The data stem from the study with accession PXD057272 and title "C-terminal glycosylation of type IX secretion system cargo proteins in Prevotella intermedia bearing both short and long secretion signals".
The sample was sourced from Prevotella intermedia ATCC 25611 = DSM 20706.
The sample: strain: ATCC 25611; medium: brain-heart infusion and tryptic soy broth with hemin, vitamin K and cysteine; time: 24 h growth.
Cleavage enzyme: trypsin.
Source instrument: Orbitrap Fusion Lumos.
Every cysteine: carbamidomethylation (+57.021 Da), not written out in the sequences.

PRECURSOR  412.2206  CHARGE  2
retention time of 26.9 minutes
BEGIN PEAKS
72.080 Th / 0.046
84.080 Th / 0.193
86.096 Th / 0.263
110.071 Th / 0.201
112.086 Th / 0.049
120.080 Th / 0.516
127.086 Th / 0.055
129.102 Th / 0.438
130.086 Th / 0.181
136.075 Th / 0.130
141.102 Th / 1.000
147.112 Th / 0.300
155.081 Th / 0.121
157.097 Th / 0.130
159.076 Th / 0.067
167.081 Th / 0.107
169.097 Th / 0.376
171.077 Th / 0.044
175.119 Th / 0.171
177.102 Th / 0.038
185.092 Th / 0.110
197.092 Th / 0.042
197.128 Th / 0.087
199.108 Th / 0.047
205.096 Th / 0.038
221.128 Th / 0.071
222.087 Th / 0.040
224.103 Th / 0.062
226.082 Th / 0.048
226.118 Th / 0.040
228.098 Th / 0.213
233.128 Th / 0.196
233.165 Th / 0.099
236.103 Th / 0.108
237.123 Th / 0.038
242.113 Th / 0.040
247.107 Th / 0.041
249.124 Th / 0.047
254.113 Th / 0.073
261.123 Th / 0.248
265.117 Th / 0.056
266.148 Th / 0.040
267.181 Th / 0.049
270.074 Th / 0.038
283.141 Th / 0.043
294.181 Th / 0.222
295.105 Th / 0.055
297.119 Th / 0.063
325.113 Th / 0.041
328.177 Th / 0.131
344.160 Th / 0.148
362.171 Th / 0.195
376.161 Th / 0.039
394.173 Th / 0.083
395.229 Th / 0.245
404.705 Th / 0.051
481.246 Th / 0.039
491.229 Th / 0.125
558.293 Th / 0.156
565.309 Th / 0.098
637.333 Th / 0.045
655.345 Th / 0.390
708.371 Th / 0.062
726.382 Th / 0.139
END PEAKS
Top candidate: PAPYTFK (prob. 99%)
Modified residues: none | Calculated mass: 822.4276 Da | Stretches of unproven order: none
Ions assigned: 147.112 [y1]; 294.181 [y2]; 395.229 [y3]; 558.293 [y4]; 655.345 [y5]; 328.177 [y5²⁺]; 726.382 [y6]; 169.097 [b2]; 266.148 [b3]; 129.102 [y1-H2O]; 130.086 [y1-NH3]; 637.333 [y5-H2O]; 708.371 [y6-H2O]; 141.102 [a2]; 221.128 [internal TF-CO]; 233.128 [internal PY-CO]; 237.123 [internal YT-CO]; 247.107 [internal YT-H2O]; 249.124 [internal TF]; 261.123 [internal PY]; 265.117 [internal YT]; 344.160 [internal PYT-H2O]; 362.171 [internal PYT]; 84.080 [imm. K-NH3]; 120.080 [imm. F]; 136.075 [imm. Y]